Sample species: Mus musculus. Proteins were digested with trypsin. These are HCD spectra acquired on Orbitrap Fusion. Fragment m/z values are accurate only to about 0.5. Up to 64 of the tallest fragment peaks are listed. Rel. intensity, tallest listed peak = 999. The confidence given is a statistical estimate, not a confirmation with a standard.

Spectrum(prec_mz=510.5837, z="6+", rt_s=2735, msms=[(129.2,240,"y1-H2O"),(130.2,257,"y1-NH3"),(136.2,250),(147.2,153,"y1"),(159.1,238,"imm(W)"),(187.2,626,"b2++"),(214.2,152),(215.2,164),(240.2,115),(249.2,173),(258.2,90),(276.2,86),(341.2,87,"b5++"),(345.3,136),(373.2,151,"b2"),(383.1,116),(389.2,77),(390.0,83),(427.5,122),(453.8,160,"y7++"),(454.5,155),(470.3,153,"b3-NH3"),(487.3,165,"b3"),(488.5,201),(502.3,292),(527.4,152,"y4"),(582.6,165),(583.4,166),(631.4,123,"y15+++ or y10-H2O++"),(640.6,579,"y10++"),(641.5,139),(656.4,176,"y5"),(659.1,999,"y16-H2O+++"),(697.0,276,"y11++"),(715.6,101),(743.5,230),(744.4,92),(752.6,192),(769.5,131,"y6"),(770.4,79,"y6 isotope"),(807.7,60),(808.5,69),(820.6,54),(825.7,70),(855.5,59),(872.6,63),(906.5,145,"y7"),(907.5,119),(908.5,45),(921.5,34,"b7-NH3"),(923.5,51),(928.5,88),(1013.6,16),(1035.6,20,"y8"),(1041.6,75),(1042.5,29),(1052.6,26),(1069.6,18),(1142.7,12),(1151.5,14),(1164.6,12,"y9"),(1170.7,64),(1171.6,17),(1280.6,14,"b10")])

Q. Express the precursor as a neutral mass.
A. 3057.459 Da, i.e. (m/z − 1.00728) × 6.

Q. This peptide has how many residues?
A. It contains 24 residues.

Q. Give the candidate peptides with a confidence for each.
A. WWNPPQEKTIEEQLDEEHLESHRK (confidence 0.99)

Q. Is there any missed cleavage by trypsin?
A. 2 left uncut: after K8 and R23.

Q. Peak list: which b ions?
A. b2, b3, b5 and b10.

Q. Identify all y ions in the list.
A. y1, y4, y5, y6, y7, y8, y9, y10 and y11.